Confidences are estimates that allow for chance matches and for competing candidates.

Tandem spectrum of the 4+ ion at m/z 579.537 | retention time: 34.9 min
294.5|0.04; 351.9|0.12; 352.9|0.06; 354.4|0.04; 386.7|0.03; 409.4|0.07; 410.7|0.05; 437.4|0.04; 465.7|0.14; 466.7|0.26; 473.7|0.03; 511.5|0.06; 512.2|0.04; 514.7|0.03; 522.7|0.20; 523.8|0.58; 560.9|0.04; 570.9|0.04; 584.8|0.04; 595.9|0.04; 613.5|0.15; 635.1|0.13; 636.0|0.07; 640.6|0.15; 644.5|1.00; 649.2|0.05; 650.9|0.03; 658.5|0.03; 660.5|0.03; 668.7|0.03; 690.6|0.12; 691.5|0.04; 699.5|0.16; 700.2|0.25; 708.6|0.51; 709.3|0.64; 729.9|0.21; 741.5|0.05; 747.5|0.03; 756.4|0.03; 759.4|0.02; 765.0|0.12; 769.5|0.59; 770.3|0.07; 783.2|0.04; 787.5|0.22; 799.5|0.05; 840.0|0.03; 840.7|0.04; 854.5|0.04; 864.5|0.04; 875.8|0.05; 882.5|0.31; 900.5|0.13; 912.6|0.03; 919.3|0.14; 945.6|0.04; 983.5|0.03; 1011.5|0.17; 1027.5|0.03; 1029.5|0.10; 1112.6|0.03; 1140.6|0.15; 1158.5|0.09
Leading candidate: EGWREEIEELDIDDRLAAR
Probability correct: 99%
Mods: none
Chemical formula: C98H155N29O36
Calculated mass: 2314.1190 Da
Precursor neutral mass: 2314.119 Da
Order taken from the database: E1-E5, I12-R19
Identified fragments:
- b6-H2O, 769.5
- y12++, 708.6
- b7-H2O, 882.5
- b6, 787.5
- y9++, 522.7
- b8-H2O, 1011.5
- y12-H2O++, 699.5
- b9-H2O or y10-NH3, 1140.6
- y8++, 465.7
- b7, 900.5
- y11-H2O++, 635.1
- y13++, 765.0
- b8, 1029.5
- b9, 1158.5
- b5, 658.5
- y8-NH3, 912.6

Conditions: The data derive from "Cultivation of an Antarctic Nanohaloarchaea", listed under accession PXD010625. The protein sample was treated with trypsin for digestion. Analysis was carried out on Orbitrap Fusion Lumos. Fragment tolerance: 0.5 m/z.